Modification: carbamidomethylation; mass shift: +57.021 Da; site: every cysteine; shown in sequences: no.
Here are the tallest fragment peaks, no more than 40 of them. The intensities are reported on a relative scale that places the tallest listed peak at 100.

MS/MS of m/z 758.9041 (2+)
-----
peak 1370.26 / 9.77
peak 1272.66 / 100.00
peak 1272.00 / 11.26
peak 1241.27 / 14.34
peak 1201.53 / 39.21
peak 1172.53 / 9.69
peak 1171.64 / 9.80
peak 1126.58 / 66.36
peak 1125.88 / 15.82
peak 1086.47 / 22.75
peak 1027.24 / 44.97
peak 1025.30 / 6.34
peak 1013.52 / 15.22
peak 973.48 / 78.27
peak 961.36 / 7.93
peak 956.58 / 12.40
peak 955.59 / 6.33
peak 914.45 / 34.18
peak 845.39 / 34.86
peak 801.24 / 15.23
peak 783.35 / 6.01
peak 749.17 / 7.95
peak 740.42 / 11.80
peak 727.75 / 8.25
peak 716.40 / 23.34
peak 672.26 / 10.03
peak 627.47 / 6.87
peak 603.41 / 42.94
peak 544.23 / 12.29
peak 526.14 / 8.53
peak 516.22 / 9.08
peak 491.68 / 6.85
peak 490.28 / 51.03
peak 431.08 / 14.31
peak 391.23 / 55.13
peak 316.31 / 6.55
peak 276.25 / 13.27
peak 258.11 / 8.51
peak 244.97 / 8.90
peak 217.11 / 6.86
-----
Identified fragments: 276.25 [y2 +EK] | 391.23 [y3 +D] | 490.28 [y4 +V] | 603.41 [y5 +L] | 716.40 [y6 +I] | 845.39 [y7 +E] | 973.48 [y8 +Q] | 1086.47 [y9 +I] | 1201.53 [y10 +D] | 1272.66 [y11 +A] | 244.97 [b2 +MI] | 316.31 [b3 +A] | 431.08 [b4 +D] | 544.23 [b5 +I] | 672.26 [b6 +Q] | 801.24 [b7 +E] | 914.45 [b8 +I] | 1027.24 [b9 +L] | 1126.58 [b10 +V] | 258.11 [y2-H2O] | 955.59 [y8-H2O] | 956.58 [y8-NH3] | 526.14 [b5-H2O] | 783.35 [b7-H2O] | 217.11 [a2] | 516.22 [a5]
Candidate: MIADIQEILVDEK (99%)
PTMs: none
Mass error: +5.4 ppm
Explained intensity: 84%
Cleavages seen: 10 of 12
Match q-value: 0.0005
Neutral mass: 1515.794 Da

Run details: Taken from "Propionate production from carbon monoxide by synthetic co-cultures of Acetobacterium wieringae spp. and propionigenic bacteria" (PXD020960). Species in the dataset: Acetobacterium wieringae and Anaerotignum neopropionicum DSM 3847. Sample conditions: strain: Acetobacterium wieringae strain JM + Anaerotignum neopropionicum DSM 3847; material: cell pellet; treatment: carbon monoxide with 20 mM acetate; medium: basal medium with 1 mM formate, 0.1 g/L yeast extract, 20 mM acetate, CO/N2/CO2 (50:30:20) headspace; time: day 15; extract: SDS lysate, in-gel trypsin digest; fraction: gel slice 3. Enzyme used for proteolysis: trypsin. Recorded with CID fragmentation (instrument: LTQ Orbitrap). Low-resolution MS/MS; allow 0.5 m/z on fragment masses.